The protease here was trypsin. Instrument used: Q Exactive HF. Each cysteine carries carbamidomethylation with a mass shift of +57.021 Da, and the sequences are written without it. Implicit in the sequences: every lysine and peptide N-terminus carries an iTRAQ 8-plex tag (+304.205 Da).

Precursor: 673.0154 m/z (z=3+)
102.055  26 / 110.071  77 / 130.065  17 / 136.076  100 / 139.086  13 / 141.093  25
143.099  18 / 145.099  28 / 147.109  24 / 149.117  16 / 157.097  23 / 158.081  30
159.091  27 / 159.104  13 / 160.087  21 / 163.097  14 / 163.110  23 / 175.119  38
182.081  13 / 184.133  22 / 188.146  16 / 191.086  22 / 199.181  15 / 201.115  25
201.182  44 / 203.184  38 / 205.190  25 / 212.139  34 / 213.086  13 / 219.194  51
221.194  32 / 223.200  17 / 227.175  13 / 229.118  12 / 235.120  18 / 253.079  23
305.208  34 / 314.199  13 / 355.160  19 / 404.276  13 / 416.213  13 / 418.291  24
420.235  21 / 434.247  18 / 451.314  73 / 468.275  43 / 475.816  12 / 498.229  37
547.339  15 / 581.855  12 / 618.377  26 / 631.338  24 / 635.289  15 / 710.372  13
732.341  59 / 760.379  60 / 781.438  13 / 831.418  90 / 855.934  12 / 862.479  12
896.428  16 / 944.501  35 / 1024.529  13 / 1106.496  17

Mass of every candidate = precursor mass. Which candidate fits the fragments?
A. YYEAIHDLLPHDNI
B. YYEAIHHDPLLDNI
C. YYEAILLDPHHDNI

Answer: C, YYEAILLDPHHDNI.

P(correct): 0.99
Marked peaks: 136.076 imm Y | 831.418 b4 | 110.071 imm H | 760.379 b3 | 732.341 y6 | 468.275 b1 | 498.229 y4 | 944.501 b5 | 102.055 imm E | 631.338 b2 | 635.289 y5 | 229.118 y2-NH3